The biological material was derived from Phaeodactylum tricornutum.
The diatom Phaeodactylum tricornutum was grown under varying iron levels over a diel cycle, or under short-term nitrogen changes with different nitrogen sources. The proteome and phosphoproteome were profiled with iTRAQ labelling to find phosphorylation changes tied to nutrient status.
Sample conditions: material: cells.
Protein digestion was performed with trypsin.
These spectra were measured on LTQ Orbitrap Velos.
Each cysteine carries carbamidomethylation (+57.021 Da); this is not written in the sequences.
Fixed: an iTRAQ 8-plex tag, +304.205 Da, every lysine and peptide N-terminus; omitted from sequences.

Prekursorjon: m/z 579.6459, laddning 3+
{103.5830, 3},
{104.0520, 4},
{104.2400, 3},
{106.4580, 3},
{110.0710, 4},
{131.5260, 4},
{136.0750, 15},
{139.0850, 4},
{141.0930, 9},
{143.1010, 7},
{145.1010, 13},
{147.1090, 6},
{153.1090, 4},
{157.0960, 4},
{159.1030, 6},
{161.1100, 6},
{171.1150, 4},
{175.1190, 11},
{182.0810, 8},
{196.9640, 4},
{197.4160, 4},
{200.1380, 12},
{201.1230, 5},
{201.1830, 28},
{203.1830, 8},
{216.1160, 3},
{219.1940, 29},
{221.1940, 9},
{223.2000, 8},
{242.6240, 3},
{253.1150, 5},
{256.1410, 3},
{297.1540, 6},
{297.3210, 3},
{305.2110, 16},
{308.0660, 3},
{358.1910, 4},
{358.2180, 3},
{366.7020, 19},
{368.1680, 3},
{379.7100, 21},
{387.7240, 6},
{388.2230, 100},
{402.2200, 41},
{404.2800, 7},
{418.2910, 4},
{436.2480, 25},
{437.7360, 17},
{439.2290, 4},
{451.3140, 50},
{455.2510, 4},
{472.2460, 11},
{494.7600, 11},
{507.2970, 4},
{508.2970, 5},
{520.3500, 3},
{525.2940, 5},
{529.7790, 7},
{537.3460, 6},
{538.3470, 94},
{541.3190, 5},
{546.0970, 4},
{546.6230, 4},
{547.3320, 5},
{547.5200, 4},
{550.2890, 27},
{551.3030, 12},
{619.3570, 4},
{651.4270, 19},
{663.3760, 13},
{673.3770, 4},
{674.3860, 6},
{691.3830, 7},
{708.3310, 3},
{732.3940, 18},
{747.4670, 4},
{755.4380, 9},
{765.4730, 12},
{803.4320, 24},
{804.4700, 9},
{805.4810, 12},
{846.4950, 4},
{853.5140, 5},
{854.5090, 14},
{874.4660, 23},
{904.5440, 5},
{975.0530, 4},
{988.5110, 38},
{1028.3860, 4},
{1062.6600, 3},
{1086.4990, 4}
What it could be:
* MNLS(+79.97)AANLSK	very strong, 99%
Calculated monoisotopic mass: 1735.9153 Da; Precursor error: +0.3 ppm; Matched intensity: 36%; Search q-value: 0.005; Protein match: Uncharacterized protein (PTTT1_LOCUS52193, A0A8J9TEU1); Organism: Phaeodactylum tricornutum; Neutral mass: 1735.916 Da; Order not fixed by the main ion series: S4-A6
Annotated peaks: imm(M) at 104.0520 | tag ion at 305.2110 | b1+ at 436.2480 | y1+ at 451.3140 | y2+ at 538.3470 | b2+ at 550.2890 | y3+ at 651.4270 | b3+ at 663.3760 | b4-H3PO4+ at 732.3940 | y4-H2O+ at 747.4670 | y4+ at 765.4730 | b5-H3PO4+ at 803.4320 | b6-H3PO4+ at 874.4660 | b7-H3PO4+ at 988.5110 | b7+ at 1086.4990